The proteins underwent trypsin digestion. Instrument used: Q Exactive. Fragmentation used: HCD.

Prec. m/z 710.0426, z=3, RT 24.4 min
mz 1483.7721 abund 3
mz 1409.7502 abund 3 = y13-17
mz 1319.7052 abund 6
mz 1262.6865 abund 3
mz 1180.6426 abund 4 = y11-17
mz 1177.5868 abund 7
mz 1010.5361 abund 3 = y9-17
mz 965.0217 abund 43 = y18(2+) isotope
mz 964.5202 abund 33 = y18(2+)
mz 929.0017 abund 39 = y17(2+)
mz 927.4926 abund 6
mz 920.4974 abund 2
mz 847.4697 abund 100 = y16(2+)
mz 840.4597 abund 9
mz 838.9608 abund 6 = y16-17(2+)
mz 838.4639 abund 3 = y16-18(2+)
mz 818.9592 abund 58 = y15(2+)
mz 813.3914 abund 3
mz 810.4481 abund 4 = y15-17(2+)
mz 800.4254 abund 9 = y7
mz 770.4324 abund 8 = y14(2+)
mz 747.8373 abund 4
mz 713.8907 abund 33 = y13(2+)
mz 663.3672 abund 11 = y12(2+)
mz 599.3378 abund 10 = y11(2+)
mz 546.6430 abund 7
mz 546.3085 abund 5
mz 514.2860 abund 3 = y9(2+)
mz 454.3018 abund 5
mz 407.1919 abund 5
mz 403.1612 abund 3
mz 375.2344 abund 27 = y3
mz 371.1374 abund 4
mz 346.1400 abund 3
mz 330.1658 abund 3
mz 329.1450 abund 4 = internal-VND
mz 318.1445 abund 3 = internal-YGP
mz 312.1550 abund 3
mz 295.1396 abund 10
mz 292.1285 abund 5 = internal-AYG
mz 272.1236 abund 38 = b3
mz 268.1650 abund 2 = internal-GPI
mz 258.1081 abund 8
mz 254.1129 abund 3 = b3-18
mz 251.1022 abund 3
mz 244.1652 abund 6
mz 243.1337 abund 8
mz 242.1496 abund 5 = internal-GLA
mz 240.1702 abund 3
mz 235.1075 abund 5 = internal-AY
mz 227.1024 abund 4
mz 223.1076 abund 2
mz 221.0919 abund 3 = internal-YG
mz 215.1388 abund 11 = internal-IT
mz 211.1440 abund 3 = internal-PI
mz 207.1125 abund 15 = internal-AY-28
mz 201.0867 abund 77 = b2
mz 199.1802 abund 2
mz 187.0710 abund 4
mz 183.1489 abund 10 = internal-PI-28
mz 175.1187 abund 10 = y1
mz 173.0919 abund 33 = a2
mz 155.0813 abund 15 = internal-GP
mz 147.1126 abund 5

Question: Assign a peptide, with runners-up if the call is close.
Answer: {"AEAYGPITQGLARPVNDLSR": "99%"}

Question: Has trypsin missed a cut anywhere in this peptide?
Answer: None were missed.

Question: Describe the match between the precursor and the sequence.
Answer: Using the theoretical m/z of 710.0430, one obtains an error of -0.6 ppm.

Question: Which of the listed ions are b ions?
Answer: b2 and b3.

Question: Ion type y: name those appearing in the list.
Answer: y1, y3, y7, y9, y11, y12, y13, y14, y15, y16, y17 and y18.